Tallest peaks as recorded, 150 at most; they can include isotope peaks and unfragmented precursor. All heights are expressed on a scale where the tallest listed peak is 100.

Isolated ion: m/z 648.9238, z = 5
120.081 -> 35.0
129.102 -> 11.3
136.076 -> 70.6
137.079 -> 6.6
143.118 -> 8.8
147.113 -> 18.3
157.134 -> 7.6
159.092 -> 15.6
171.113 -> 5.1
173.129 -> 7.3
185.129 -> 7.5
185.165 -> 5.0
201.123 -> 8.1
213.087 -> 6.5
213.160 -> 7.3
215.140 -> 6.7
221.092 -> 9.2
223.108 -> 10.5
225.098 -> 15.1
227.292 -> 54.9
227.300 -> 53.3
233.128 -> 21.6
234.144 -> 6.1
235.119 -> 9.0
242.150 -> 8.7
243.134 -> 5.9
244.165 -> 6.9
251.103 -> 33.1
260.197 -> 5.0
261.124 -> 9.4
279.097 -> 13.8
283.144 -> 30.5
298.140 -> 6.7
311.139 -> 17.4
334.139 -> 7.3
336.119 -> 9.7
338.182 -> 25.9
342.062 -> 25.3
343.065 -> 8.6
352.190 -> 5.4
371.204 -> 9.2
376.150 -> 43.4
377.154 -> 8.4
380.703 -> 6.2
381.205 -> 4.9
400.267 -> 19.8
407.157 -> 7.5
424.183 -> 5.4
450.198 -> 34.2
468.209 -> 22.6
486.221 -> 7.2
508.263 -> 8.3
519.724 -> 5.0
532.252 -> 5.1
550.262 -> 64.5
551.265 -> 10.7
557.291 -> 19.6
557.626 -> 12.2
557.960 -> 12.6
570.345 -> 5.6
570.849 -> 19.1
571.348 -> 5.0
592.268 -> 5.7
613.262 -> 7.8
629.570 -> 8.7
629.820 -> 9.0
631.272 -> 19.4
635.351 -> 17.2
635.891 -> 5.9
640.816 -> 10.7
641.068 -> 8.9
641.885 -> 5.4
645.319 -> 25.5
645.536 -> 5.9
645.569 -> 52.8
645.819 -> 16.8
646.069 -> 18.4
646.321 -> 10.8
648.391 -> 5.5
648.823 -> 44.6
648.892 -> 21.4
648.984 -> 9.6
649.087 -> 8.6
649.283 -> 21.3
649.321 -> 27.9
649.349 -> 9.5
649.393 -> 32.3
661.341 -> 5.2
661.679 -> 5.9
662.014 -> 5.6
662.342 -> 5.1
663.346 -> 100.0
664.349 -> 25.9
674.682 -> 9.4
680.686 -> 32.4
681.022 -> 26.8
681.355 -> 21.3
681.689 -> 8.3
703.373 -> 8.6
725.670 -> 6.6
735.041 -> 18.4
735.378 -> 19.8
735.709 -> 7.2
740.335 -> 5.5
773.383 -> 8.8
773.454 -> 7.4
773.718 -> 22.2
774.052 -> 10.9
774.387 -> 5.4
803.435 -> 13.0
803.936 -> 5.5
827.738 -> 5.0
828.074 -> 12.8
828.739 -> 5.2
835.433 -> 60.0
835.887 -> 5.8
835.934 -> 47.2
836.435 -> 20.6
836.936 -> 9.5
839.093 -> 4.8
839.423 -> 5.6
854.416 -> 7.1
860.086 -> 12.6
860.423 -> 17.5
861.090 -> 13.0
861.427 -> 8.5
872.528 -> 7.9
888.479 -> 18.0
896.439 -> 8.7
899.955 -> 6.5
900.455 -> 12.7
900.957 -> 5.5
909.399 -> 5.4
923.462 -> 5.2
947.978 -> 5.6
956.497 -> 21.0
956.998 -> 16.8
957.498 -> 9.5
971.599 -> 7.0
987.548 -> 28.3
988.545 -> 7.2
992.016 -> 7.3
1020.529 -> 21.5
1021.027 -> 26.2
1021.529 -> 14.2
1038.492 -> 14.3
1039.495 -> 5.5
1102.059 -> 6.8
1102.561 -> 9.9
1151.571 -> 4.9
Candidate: HSLPDLPYDYGALEPHINAQIM[Oxidation]QLHHSK, probability 99%
Modified residues: oxidation on M22 | Formula: C145H218N40O43S | Precursor mass error: +0.1 ppm | Intensity explained: 50% | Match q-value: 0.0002 | From protein: Superoxide dismutase [Mn], mitochondrial (SOD2, P04179) | Position in protein: 26-53 | Observed mass: 3239.583 Da
Fragment assignments:
129.10	y1-H2O
136.08	imm(Y)
137.08	imm(Y) M+1
147.11	y1
225.10	b2
234.14	y2
242.15	GAL internal
336.12	DYG internal
338.18	b3
371.20	y3
376.15	PYD internal
377.15	PYD internal M+1
380.70	b7++
381.21	b7++ M+1
407.16	DYGA internal
508.26	y4
532.25	b5-H2O
550.26	b5
551.27	b5 M+1
557.29	y14+++
557.63	y14+++ M+1
557.96	y14+++ M+2
635.35	a6
645.32	p-H2O^5
661.34	PHINAQ internal
663.35	b6
664.35	b6 M+1
680.69	y18+++
681.02	y18+++ M+1
681.36	y18+++ M+2
681.69	y18+++ M+3
735.04	y19+++
735.38	y19+++ M+1
735.71	y19+++ M+2
773.38	y20+++
773.72	y20+++ M+1
774.05	y20+++ M+2
774.39	y20+++ M+3
803.44	y14-CH4SO++
803.94	y14-CH4SO++ M+1
827.74	y21+++
828.07	y21+++ M+1
835.43	y14++
835.93	y14++ M+1
836.44	y14++ M+2
836.94	y14++ M+3
860.09	y22+++
860.42	y22+++ M+1
896.44	y7
899.96	y15++
900.46	y15++ M+1
900.96	y15++ M+2
923.46	b8
947.98	y16-NH3++
956.50	y16++
957.00	y16++ M+1
957.50	y16++ M+2
992.02	y17++
1020.53	y18++
1021.03	y18++ M+1
1021.53	y18++ M+2
1038.49	b9
1039.50	b9 M+1
1102.06	y19++
1102.56	y19++ M+1

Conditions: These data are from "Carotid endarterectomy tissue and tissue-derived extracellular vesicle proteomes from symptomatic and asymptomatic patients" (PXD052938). The sample material stems from Homo sapiens. The peptides come from proteins digested with trypsin. Spectra were acquired by HCD fragmentation; the instrument was Orbitrap Exploris 480.